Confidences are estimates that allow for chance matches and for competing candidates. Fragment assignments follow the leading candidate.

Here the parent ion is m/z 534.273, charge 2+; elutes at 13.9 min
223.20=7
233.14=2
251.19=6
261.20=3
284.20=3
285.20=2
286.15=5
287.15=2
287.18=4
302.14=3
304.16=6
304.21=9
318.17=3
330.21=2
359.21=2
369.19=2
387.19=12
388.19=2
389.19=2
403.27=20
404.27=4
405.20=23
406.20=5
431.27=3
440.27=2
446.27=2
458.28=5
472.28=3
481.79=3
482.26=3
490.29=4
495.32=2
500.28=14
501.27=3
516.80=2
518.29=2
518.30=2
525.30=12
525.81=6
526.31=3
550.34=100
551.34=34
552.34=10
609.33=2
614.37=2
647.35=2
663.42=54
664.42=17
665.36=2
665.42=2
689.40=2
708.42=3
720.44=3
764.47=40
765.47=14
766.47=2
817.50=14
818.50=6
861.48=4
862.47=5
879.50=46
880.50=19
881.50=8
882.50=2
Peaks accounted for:
y4	550.34
y5	663.42
y7	879.50
y6	764.47
y4 M+1	551.34
b4	405.20
y3	403.27
y7 M+1	880.50
y5 M+1	664.42
b5-H2O	500.28
y6 M+1	765.47
b4-H2O	387.19
precursor-H2O(2+)	525.30
y2 or b3	304.21
b4 M+1	406.20
y7-NH3	862.47
a5	490.29
y7-H2O	861.48
y3 M+1	404.27
b5-H2O M+1	501.27
b6	665.36
b5	518.30
b6-H2O	647.35
First choice: STDTIFVER (0.99)
Modified residues: none
Elemental formula: C46H74N12O17
Monoisotopic mass: 1066.5295 Da
Explained intensity: 75%
Bond coverage: 5 of 8
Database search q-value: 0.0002
Neutral mass: 1066.531 Da
Specificity: one end was not made by the enzyme
Residues whose order the peaks leave open: S1-T2, V7-R9

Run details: The sample analysed here came from Saccharomyces cerevisiae. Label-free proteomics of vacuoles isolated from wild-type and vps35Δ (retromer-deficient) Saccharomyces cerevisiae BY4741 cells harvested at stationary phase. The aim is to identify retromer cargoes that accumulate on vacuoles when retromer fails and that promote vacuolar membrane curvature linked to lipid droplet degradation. Experimental condition: strain: BY4741; material: isolated vacuoles; genotype: wild type; time: stationary phase. Digestion protease: trypsin. The fragment scans are low resolution (about ±0.5 m/z).